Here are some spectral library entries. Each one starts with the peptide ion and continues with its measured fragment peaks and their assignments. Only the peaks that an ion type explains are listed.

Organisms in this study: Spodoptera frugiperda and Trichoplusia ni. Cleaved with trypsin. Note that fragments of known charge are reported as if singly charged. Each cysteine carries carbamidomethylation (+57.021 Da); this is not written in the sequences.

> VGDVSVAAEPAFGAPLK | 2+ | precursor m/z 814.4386
129.103:107 = a2
187.109:121 = int VS
272.125:797 = b3
357.251:525 = y3
440.215:160 = b5-H2O
485.308:201 = y5
800.469:999 = y8
1000.540:281 = y10
1071.582:724 = y11
1170.655:227 = y12
1257.676:187 = y13
Reliability: 0.99

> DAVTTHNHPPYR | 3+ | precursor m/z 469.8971
159.077:487 = a2
175.119:111 = y1
187.072:330 = b2
252.110:95 = int HN
266.647:204 = y4^2
286.140:40 = b3
322.150:23 = int TTH-H2O
340.165:28 = int TTH
387.192:28 = b4
392.200:33 = y6^2
407.875:39 = y10^3
435.236:189 = y3
515.267:30 = y4-NH3
532.288:999 = y4
669.348:304 = y5
783.389:387 = y6
903.425:53 = y7-NH3
920.449:313 = y7
1021.498:267 = y8
1105.526:134 = y9-NH3
1122.546:737 = y9
1221.608:362 = y10
Reliability: 0.99

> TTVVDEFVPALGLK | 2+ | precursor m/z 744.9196
130.087:47 = y1-NH3
147.113:28 = y1
169.098:32 = int PA
171.150:84 = int VV-CO
173.128:18 = int TV-CO
175.108:96 = a2
185.092:299 = b2-H2O
199.145:38 = int VV
201.123:34 = int TV
203.103:186 = b2
215.103:28 = int VD
245.077:50 = int DE
277.119:18 = int EF
282.180:41 = int PAL
284.161:529 = b3-H2O
302.171:167 = b3
314.173:39 = int VVD
317.219:89 = y3
339.203:79 = int PALG
344.145:35 = int VDE
373.245:22 = a4
383.231:15 = b4-H2O
392.145:95 = int DEF
401.240:24 = b4
430.304:97 = y4
443.211:25 = int VVDE
452.287:63 = int PALGL
491.215:107 = int VDEF
498.260:15 = b5-H2O
501.341:16 = y5
516.266:15 = b5
598.393:999 = y6
627.298:16 = b6-H2O
697.461:214 = y7
844.530:266 = y8
955.560:32 = y9-H2O
973.574:210 = y9
1070.585:25 = y10-H2O
1088.600:759 = y10
1187.669:462 = y11
1286.733:112 = y12
Reliability: 0.99

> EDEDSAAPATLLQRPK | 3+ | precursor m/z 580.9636
129.102:13 = y1-H2O
141.102:14 = int AP-CO
147.113:12 = y1
159.076:14 = int SA
169.097:23 = int AP
215.139:66 = int TL
217.081:38 = a2
227.066:104 = b2-H2O
244.166:28 = y2
245.077:62 = b2
256.093:42 = int DSA-H2O
270.144:33 = int PAT
274.103:37 = int DSA
345.142:14 = int DSAA
356.111:43 = b3-H2O
400.271:10 = y3
471.136:13 = b4-H2O
528.327:82 = y4
558.172:22 = b5-H2O
641.407:128 = y5
748.904:24 = y14^2
754.492:89 = y6
855.543:126 = y7
926.587:63 = y8
1005.620:71 = y9-H2O
1023.632:999 = y9
1094.668:190 = y10
1165.712:87 = y11
1252.738:136 = y12
1349.757:19 = y13-H2O
1367.766:79 = y13
Reliability: 0.99